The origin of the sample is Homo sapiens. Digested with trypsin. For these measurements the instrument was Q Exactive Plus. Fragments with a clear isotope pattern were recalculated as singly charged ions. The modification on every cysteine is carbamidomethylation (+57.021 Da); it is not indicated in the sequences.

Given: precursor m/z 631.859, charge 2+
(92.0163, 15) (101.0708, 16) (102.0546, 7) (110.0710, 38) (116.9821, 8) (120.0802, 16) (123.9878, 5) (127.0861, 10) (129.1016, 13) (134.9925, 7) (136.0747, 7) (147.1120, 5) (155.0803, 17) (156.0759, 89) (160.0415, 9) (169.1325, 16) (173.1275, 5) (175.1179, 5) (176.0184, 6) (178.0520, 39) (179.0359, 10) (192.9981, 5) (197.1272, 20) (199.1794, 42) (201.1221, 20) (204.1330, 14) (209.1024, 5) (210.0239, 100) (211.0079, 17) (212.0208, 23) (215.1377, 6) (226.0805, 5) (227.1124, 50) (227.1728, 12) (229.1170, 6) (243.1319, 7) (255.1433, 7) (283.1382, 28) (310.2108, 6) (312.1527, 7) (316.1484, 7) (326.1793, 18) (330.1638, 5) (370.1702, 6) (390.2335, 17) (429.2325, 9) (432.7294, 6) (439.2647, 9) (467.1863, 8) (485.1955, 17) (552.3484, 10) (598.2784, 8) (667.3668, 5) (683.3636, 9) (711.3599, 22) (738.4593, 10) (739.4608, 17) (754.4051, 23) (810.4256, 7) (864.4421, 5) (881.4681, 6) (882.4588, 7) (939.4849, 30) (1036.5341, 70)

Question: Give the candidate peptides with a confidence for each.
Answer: LLPGQSDLLVAH
Confidence in the match: confident

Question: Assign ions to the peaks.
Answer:
m/z 101.07: Q immonium
m/z 110.07: H immonium
m/z 127.09: internal PG-CO
m/z 155.08: internal PG
m/z 156.08: y1+
m/z 199.18: a2+
m/z 201.12: internal DL-CO
m/z 209.10: y2-H2O+
m/z 227.11: y2+
m/z 227.17: b2+
m/z 229.12: internal DL
m/z 283.14: internal PGQ
m/z 316.15: internal SDL
m/z 326.18: y3+
m/z 370.17: internal PGQS
m/z 429.23: internal SDLL
m/z 432.73: y8-H2O++
m/z 439.26: y4+
m/z 485.20: internal PGQSD
m/z 552.35: y5+
m/z 598.28: internal PGQSDL
m/z 667.37: y6+
m/z 683.36: a7+
m/z 711.36: b7+
m/z 754.41: y7+
m/z 864.44: y8-H2O+
m/z 882.46: y8+
m/z 939.48: y9+
m/z 1036.53: y10+

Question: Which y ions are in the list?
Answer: y1, y2, y3, y4, y5, y6, y7, y8, y9 and y10.

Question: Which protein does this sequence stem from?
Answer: Putative phospholipase B-like 2 (PLBD2, Q8NHP8), residues 250 to 261.

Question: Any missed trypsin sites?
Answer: None.